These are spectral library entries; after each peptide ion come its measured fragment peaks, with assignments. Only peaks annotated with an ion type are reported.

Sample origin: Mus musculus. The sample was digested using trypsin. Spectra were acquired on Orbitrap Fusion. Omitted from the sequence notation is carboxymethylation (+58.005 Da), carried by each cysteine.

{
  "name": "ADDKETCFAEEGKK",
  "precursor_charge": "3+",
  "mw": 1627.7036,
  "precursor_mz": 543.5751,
  "mz_values": [147.112,159.077,186.124,187.071,201.089,275.209,286.657,331.176,332.229,443.264,461.274,572.303,573.299,590.314,660.287,661.351,664.319,721.825,779.344,808.418,821.296,968.372],
  "intensity_values": [12,13,21,12,11,9,12,10,29,19,33,16,9,61,20,100,12,30,21,30,46,14],
  "label": ["y1","a2","internal-GK","b2","internal-AE","y2","y5-H2O++","y6++","y3","y4-H2O","y4","y5-H2O","y5-NH3","y5","b6","y6","y11++","y12++","y13++","y7","b7","b8"]
}
Confidence: very strong

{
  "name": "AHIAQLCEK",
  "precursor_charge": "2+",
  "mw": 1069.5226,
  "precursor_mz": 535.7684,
  "mz_values": [102.055,110.071,129.102,130.086,147.113,181.108,209.103,258.145,276.155,313.186,322.187,393.224,437.170,500.251,550.248,749.350,862.434],
  "intensity_values": [5,12,26,11,23,17,100,7,5,5,29,5,10,22,10,49,58],
  "label": ["E immonium","H immonium","y1-H2O","y1-NH3","y1","a2","b2","y2-H2O","y2","internal-IAQ","b3","b4","y3","y8++","y4","y6","y7"]
}
Confidence: very strong

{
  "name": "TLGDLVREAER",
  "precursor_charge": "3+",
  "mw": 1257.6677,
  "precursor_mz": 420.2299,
  "mz_values": [158.092,175.118,185.164,187.144,213.159,215.139,286.139,436.752,494.264,504.240,514.263,522.776,579.318,643.318,741.396,742.384],
  "intensity_values": [2,13,13,63,4,7,4,38,6,4,3,100,19,6,3,7],
  "label": ["y1-NH3","y1","internal-LV-CO","a2","internal-LV","b2","internal-LGD","y7++","y8++","y4","y9-NH3++","y9++","y10++","y5-NH3","y6-H2O","y6-NH3"]
}
Confidence: very strong